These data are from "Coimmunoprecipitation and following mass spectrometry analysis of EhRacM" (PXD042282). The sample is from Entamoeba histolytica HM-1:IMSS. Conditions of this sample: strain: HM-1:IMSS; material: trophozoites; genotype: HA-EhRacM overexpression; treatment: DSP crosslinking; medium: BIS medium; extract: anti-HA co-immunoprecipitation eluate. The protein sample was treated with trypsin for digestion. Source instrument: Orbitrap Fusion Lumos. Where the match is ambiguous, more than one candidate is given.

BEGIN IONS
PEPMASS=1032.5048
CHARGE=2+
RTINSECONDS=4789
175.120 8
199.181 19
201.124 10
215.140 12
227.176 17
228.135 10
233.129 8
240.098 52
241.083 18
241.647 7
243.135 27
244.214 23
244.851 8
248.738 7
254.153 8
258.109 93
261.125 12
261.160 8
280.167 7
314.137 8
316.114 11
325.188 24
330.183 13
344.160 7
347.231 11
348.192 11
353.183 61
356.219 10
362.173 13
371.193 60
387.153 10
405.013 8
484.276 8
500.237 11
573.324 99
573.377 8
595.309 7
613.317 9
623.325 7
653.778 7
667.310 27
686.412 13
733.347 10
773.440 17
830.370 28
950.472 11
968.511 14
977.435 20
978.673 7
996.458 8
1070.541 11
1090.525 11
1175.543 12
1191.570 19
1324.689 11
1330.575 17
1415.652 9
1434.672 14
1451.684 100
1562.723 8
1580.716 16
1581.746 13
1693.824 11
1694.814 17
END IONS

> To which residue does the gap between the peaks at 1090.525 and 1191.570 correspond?
For a gap of 101.045, the match is threonine (T), with residue mass 101.048.

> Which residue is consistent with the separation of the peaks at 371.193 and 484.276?
The gap amounts to 113.083; the matching residue is leucine or isoleucine (L/I) at residue mass 113.084.

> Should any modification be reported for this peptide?
No modification to report.

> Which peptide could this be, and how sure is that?
EQILEPYTLFYNNYEK [almost certain, 99%]

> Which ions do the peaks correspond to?
  667.310 y5
  830.370 y6
  977.435 y7
  1090.525 y8
  1191.570 y9
  1451.684 y11
  1580.716 y12
  1693.824 y13
  258.109 b2
  371.193 b3
  484.276 b4
  613.317 b5
  1434.672 y11-NH3
  1562.723 y12-H2O
  240.098 b2-H2O
  241.083 b2-NH3
  353.183 b3-H2O
  595.309 b5-H2O
  1070.541 b9-NH3
  199.181 int(IL-CO)
  215.140 int(TL)
  227.176 int(IL)
  233.129 int(PY-CO)
  243.135 int(LE)
  261.125 int(PY)
  261.160 int(LF)
  344.160 int(PYT-H2O)
  356.219 int(ILE)
  362.173 int(PYT)
  1694.814 y13 13C

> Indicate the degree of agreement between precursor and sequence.
With a calculated m/z of 1032.5017, the error comes to +3.0 ppm.

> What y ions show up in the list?
y5, y6, y7, y8, y9, y11, y12 and y13.